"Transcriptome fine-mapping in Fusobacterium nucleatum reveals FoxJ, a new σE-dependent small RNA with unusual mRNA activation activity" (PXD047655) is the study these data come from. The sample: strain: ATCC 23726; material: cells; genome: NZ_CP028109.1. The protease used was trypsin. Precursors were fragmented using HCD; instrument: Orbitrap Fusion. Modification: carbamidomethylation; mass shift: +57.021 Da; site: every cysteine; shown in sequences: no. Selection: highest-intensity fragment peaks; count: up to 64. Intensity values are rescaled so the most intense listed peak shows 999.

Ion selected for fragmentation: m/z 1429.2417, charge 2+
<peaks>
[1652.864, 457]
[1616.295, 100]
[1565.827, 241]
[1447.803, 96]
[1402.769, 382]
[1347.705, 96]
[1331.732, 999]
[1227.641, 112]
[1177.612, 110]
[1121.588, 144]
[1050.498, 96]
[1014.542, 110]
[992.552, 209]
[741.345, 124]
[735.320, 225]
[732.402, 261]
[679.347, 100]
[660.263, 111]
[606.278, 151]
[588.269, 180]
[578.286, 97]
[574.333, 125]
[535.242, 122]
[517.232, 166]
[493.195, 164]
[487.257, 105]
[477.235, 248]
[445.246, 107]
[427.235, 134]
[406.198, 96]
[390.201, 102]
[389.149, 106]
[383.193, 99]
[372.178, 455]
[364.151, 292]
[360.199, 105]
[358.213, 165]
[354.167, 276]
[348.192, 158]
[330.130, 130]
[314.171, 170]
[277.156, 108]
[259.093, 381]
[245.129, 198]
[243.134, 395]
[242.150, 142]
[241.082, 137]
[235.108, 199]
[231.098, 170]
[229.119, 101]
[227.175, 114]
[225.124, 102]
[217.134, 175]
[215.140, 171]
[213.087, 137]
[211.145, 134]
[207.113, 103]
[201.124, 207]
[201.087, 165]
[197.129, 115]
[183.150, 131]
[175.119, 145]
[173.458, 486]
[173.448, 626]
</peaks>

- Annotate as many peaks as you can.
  [(175.119, "y1"), (183.150, "LP-CO internal"), (197.129, "LT-H2O internal"), (201.087, "AE internal"), (201.124, "LS internal"), (207.113, "YA-CO internal"), (211.145, "LP internal"), (215.140, "LT internal"), (217.134, "PF-CO internal"), (225.124, "EL-H2O internal"), (231.098, "a2"), (235.108, "YA internal"), (241.082, "b2-H2O"), (243.134, "EL internal"), (245.129, "PF internal"), (259.093, "b2"), (277.156, "LY internal"), (314.171, "AEL internal"), (348.192, "LYA internal"), (354.167, "b3-H2O"), (358.213, "LPF internal"), (360.199, "y3"), (364.151, "YAE internal"), (372.178, "b3"), (390.201, "IEF internal"), (406.198, "ELY internal"), (445.246, "PFLS internal"), (477.235, "ELYA internal"), (487.257, "ELPF internal"), (517.232, "b4-H2O"), (535.242, "b4"), (574.333, "y5"), (578.286, "a5"), (588.269, "b5-H2O"), (606.278, "b5"), (679.347, "PFLSYA internal"), (732.402, "y7"), (735.320, "b6"), (992.552, "y9"), (1121.588, "y10"), (1331.732, "y12"), (1402.769, "y13"), (1565.827, "y14"), (1652.864, "y15")]

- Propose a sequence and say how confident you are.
  EELYAELPFLSYAPIEFISALTGQR, very high

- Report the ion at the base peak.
  Ion: y12. m/z: 1331.732. Corresponds to the last 12 residues (PIEFISALTGQR), charge 1+.

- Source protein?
  GTPase Der (der, D5RC56), residues 313 to 337.

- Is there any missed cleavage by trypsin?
  There are none.